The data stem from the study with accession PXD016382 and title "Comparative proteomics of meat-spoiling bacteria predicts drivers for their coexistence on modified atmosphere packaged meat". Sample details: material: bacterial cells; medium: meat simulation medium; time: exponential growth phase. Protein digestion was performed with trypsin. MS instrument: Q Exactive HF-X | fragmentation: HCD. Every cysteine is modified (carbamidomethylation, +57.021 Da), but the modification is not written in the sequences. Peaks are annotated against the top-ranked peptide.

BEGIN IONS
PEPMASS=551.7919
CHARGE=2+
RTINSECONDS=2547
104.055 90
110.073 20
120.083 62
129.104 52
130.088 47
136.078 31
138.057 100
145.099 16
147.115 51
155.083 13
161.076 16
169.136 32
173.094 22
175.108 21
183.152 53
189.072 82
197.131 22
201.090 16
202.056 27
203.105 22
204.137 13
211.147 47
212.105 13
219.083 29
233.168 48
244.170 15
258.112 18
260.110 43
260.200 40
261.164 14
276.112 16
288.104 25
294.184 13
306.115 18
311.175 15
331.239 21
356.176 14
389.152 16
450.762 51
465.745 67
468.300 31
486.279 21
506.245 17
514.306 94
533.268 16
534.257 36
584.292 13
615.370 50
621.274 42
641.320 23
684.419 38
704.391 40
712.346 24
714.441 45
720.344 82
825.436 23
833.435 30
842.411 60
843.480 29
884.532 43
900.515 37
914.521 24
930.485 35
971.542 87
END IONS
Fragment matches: {"147.12": "y1 +K", "260.20": "y2 +L", "331.24": "y3 +A", "468.30": "y4 +H", "615.37": "y5 +F", "714.44": "y6 +V", "843.48": "y7 +E", "914.52": "y8 +A", "971.54": "y9 +G", "486.28": "y9^2", "189.07": "b2 +MG", "260.11": "b3 +A", "389.15": "b4 +E", "129.10": "y1-H2O", "130.09": "y1-NH3", "161.08": "a2", "258.11": "GAE internal", "356.18": "FHA internal", "104.06": "Imm-M", "110.07": "Imm-H", "120.08": "Imm-F"}
Likeliest peptide: MGAEVFHALK (probable, 90%)
Modified residues: none; Molecular formula: C50H79N13O13S; Error: +4.7 ppm; Bond coverage: 9 of 9; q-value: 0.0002; From protein: Enolase (eno, A0AAW9JYH5); Residues the ladder does not order: none